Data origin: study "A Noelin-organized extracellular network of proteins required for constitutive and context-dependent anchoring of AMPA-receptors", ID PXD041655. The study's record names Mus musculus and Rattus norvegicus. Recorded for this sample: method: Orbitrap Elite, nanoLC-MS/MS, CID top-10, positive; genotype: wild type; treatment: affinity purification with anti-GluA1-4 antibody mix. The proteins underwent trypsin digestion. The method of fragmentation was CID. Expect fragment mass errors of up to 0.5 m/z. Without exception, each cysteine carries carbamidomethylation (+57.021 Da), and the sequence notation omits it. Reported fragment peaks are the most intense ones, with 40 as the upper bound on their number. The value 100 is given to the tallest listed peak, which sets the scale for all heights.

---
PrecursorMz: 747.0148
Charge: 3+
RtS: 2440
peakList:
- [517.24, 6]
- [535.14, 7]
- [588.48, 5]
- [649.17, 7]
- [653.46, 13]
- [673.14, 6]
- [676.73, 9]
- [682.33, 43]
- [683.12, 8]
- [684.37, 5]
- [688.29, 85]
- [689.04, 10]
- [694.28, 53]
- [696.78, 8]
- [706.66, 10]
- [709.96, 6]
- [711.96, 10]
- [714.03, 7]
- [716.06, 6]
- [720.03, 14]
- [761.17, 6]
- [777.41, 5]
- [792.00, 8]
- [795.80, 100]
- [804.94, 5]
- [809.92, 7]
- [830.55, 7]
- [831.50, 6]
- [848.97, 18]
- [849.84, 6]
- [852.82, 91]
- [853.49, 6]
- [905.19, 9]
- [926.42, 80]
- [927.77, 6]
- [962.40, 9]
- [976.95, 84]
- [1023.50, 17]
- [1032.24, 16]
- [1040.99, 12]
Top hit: SAQTFNPTSSQN[+0.9840]THNLATYR, probability 55%; alternatively SAQTFNPTSSQ[+0.9840]NTHNLATYR, probability 30%; alternatively SAQTFNPTSSQNTHN[+0.9840]LATYR, probability 5%
Organism: Rattus norvegicus | Observed mass: 2238.023 Da
Ions assigned, taking the likeliest candidate: 795.80 (y14(2+)) | 852.82 (y15(2+)) | 976.95 (y17(2+)) | 926.42 (y16(2+)) | 694.28 (y18(3+)) | 653.46 (y11(2+)) | 1040.99 (y18(2+)) | 696.78 (y12(2+)) | 535.14 (b5) | 649.17 (b6) | 517.24 (b5-18)